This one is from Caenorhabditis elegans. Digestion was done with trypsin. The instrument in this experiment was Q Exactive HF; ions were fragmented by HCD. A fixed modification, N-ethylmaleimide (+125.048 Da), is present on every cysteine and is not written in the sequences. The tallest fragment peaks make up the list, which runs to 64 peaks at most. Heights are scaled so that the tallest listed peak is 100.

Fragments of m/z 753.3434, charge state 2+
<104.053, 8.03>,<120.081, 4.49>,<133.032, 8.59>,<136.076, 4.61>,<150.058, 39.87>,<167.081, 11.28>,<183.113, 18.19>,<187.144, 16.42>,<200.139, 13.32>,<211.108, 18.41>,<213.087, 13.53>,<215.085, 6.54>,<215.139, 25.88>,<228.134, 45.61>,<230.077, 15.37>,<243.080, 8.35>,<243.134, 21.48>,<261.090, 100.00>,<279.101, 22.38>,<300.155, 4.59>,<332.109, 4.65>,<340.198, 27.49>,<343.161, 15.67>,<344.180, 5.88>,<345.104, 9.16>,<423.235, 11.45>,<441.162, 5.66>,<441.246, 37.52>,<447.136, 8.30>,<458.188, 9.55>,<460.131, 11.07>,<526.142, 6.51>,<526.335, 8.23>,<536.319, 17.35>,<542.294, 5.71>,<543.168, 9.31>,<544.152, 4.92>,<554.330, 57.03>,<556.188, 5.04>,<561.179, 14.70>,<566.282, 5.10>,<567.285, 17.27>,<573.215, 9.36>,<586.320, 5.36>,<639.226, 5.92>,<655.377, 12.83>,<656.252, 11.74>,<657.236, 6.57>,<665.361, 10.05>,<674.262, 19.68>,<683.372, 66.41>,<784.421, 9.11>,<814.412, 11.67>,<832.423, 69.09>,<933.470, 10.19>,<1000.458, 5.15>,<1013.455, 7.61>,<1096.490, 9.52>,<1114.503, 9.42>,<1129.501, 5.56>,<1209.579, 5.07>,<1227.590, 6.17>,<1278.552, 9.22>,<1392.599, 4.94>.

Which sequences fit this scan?
INDDDTPK[GG]TLEM
Probability: 99%
Not ruled out: nothing close

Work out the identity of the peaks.
| m/z | ion |
|---|---|
| 150.058 | y1 +M |
| 279.101 | y2 +E |
| 832.423 | y6 |
| 933.470 | y7 +T |
| 1278.552 | y10 +DDD |
| 1392.599 | y11 +N |
| 228.134 | b2 +IN |
| 343.161 | b3 +D |
| 458.188 | b4 +D |
| 573.215 | b5 +D |
| 674.262 | b6 +T |
| 1013.455 | b8 +PK[GG] |
| 1114.503 | b9 +T |
| 1227.590 | b10 +L |
| 261.090 | y2-H2O |
| 814.412 | y6-H2O |
| 211.108 | b2-NH3 |
| 441.162 | b4-NH3 |
| 556.188 | b5-NH3 |
| 656.252 | b6-H2O |
| 657.236 | b6-NH3 |
| 1096.490 | b9-H2O |
| 1209.579 | b10-H2O |
| 200.139 | a2 |
| 187.144 | TL-CO internal |
| 215.139 | TL internal |
| 230.077 | ND internal |
| 243.134 | LE internal |
| 332.109 | DDT internal |
| 340.198 | PK[GG] internal |
| 344.180 | TLE internal |
| 345.104 | NDD internal |
| 423.235 | TPK[GG]-H2O internal |
| 441.246 | TPK[GG] internal |
| 447.136 | DDDT internal |
| 460.131 | NDDD internal |
| 542.294 | TPK[GG]T internal |
| 554.330 | PK[GG]TL internal |
| 586.320 | K[GG]TLE internal |
| 683.372 | PK[GG]TLE internal |
| 104.053 | imm. M |

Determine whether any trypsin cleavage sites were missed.
Missed sites: 0.